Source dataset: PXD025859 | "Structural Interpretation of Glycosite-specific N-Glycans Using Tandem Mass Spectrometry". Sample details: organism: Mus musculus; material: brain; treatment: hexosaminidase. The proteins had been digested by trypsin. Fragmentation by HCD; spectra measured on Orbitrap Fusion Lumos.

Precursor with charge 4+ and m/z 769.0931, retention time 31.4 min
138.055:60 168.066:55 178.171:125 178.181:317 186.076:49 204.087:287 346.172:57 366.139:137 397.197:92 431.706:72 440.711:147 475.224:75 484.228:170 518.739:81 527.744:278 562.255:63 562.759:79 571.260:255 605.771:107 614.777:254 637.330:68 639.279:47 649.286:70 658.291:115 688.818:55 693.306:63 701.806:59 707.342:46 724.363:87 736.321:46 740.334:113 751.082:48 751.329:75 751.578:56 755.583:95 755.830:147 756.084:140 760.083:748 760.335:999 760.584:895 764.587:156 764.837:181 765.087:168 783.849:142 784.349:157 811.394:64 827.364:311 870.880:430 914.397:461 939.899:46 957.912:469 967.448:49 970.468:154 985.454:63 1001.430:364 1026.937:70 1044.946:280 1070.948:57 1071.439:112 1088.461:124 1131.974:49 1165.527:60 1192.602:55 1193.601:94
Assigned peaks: -
Best candidate: unknown